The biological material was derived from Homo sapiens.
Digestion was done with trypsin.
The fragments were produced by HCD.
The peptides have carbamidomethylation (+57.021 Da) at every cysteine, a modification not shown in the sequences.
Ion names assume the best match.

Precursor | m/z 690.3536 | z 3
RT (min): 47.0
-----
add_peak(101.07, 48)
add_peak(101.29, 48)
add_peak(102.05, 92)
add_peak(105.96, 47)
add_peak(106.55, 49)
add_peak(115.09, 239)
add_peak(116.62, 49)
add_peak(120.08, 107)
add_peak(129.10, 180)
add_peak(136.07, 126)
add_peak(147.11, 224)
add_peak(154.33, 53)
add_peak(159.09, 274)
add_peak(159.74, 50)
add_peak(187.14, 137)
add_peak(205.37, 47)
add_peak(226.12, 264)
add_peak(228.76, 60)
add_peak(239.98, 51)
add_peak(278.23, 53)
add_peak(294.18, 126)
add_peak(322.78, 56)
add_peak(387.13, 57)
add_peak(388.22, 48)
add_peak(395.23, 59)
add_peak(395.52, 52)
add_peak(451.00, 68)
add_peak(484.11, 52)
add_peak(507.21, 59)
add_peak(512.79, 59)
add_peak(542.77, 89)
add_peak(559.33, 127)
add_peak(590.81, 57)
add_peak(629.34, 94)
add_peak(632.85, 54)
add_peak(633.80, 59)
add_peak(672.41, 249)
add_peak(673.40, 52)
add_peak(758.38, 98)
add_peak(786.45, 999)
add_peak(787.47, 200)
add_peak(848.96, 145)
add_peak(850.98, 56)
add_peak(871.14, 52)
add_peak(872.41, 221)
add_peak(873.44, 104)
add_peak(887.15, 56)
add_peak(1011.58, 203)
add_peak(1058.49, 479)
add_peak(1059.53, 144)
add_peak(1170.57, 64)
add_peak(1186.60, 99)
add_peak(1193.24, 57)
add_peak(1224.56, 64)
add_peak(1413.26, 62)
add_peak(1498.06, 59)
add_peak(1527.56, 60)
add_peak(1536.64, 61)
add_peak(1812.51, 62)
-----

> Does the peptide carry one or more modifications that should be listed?
No modification to report.

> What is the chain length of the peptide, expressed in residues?
The peptide has 17 residues.

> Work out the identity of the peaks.
147.11,y1
294.18,y2
395.23,y3
629.34,y5
758.38,y6
872.41,y7
1058.49,y8
559.33,b5
672.41,b6
786.45,b7
129.10,y1-H2O
633.80,y10-NH3++
590.81,b10-NH3++
187.14,a2
226.12,internal PQ
101.07,imm(Q)
102.05,imm(E)
120.08,imm(F)
159.09,imm(W)

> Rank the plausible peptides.
1. TIRSTLNPQWNESFTFK (0.99)

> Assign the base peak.
Identity of m/z 786.45: b7 - the first 7 residues (TIRSTLN), charge 1+.

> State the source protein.
Protein kinase C alpha type (PRKCA, P17252), residues 214 to 230.

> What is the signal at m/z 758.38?
m/z 758.38, ion y6, the last 6 residues (ESFTFK), charge 1+.

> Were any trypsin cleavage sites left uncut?
Missed after R3; count 1.